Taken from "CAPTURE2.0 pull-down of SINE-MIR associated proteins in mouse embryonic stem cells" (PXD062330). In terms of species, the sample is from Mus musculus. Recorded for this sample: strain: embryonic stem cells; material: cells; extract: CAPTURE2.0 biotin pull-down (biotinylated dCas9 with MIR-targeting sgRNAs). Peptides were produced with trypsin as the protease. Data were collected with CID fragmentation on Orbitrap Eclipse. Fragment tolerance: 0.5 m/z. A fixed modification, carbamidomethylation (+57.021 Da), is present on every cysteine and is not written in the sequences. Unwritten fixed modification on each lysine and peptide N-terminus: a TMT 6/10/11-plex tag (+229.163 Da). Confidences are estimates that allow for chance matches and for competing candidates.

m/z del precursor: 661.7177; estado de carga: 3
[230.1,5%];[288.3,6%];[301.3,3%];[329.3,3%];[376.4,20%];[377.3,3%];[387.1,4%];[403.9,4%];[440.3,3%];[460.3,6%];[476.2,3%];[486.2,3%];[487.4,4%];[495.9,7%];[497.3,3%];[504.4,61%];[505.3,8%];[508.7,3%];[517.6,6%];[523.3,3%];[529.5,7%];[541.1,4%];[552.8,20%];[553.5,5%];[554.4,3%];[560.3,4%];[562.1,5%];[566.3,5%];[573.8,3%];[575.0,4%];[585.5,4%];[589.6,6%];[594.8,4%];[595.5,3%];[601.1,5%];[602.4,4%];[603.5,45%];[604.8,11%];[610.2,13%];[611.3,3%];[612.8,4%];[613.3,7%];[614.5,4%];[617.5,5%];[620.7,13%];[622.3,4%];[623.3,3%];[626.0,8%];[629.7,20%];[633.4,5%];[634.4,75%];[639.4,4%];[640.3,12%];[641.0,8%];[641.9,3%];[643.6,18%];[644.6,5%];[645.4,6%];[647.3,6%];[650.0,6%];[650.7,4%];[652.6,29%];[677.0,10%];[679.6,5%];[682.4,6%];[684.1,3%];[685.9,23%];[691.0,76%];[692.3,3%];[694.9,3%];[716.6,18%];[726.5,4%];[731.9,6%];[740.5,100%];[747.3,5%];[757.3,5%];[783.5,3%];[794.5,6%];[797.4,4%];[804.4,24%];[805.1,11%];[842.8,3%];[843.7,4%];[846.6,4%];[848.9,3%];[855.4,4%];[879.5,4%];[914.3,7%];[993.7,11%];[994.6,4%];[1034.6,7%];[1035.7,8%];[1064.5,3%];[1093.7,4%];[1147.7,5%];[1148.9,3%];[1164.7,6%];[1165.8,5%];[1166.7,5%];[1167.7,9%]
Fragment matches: 376.4 -> y1+, 377.3 -> y1+ 13C, 497.3 -> y6++, 504.4 -> y2+, 505.3 -> y2+ 13C, 552.8 -> b8++, 585.5 -> y3-H2O+, 595.5 -> b3+, 603.5 -> y3+, 634.4 -> b9++, 691.0 -> b10++, 716.6 -> y4+, 740.5 -> b11++, 804.4 -> b12++, 993.7 -> y6+, 994.6 -> y6+ 13C
Sequence: HLDPNLANYLVQK
Estimated confidence: confident
Could also be: -
Theoretical neutral mass: 1982.1355 Da
Precursor error: -2.1 ppm
Intensity explained: 49%
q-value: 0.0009
Protein match: Histone-lysine N-methyltransferase SUV39H1 (Suv39h1, O54864)
Residues: 109-121
Precursor neutral mass: 1982.131 Da
Order not shown by the fragments: H1-D3, P4-A7